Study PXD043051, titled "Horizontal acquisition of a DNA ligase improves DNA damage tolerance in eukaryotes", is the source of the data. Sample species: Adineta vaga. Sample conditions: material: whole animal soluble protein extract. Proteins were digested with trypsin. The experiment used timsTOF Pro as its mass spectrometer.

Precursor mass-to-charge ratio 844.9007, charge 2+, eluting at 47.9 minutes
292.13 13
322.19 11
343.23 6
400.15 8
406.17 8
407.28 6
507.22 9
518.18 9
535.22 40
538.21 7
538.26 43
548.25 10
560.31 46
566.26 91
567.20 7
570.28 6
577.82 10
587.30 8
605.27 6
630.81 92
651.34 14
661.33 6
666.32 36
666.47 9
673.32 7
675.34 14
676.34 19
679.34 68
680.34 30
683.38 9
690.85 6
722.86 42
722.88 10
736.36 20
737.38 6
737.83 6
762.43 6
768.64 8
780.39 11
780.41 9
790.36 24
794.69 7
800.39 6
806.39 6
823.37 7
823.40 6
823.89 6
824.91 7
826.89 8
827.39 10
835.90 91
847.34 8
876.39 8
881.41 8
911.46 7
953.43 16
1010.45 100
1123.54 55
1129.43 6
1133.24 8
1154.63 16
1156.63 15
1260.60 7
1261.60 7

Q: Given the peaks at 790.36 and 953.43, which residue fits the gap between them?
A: The residue matching the gap of 163.07 is tyrosine (Y), residue mass 163.06.

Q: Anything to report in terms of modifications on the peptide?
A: Nope.

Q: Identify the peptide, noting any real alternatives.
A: EDIAHLGYDDIGNTR 0.99

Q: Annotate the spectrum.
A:
| m/z | ion |
|---|---|
| 322.19 | int(IAH) |
| 538.26 | a5 |
| 548.25 | b5-H2O |
| 560.31 | y5 |
| 566.26 | b5 |
| 630.81 | y11++ |
| 651.34 | a6 |
| 661.33 | b6-H2O |
| 666.32 | y12++ |
| 675.34 | y6 |
| 679.34 | b6 |
| 722.86 | y13++ |
| 736.36 | b7 |
| 790.36 | y7 |
| 835.90 | precursor-H2O++ |
| 881.41 | b8-H2O |
| 953.43 | y8 |
| 1010.45 | y9 |
| 1123.54 | y10 |
| 1260.60 | y11 |
| 1261.60 | y11 M+1 |

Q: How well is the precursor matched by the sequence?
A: The theoretical value, m/z 844.8974, yields a relative error of +3.9 ppm.

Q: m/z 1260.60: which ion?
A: The peak at m/z 1260.60 is the ion y11, which here means the last 11 residues (HLGYDDIGNTR), charge 1+.

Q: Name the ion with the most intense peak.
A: The peak at m/z 1010.45 is the ion y9, which here means the last 9 residues (GYDDIGNTR), charge 1+.